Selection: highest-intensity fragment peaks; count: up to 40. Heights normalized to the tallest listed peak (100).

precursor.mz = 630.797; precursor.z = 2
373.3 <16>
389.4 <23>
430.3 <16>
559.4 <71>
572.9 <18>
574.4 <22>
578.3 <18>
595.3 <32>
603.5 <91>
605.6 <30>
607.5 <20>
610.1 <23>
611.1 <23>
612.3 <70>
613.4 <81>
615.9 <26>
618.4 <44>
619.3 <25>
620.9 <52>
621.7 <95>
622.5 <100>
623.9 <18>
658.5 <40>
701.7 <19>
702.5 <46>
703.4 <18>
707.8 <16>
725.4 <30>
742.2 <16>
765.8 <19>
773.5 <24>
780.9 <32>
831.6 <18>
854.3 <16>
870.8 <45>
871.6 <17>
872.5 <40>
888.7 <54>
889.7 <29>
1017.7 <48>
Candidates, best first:
- DQEWVDVVDR - 99%
Calculated monoisotopic mass: 1259.5782 Da; Share of listed intensity explained: 41%; Bond coverage: 6 of 9; Stretches of unproven order: D1-Q2, V8-R10
Matched peaks:
373.3 <16> b_3
389.4 <23> y_3
430.3 <16> unknown
559.4 <71> b_4
572.9 <18> unknown
574.4 <22> unknown
578.3 <18> unknown
595.3 <32> unknown
603.5 <91> y_5
605.6 <30> unknown
607.5 <20> unknown
610.1 <23> unknown
611.1 <23> unknown
612.3 <70> unknown
613.4 <81> unknown
615.9 <26> unknown
618.4 <44> unknown
619.3 <25> unknown
620.9 <52> unknown
621.7 <95> parent-H2O++
622.5 <100> unknown
623.9 <18> unknown
658.5 <40> b_5
701.7 <19> unknown
702.5 <46> y_6
703.4 <18> y_6 iso1
707.8 <16> unknown
725.4 <30> unknown
742.2 <16> unknown
765.8 <19> unknown
773.5 <24> b_6
780.9 <32> unknown
831.6 <18> unknown
854.3 <16> unknown
870.8 <45> unknown
871.6 <17> unknown
872.5 <40> b_7
888.7 <54> y_7
889.7 <29> y_7 iso1
1017.7 <48> y_8

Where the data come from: Organism: Selaginella moellendorffii. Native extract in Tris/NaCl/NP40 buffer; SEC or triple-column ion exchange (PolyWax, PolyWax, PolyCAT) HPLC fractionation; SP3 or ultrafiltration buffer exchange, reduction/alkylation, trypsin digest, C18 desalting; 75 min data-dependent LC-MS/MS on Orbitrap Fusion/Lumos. Experimental condition: run type: fraction series; material: green tissue; extract: native protein extract, size exclusion chromatography; fraction: SEC fraction 03. Enzyme used for proteolysis: trypsin. Spectrometer: Orbitrap Fusion Lumos. Fragment tolerance: 0.5 m/z.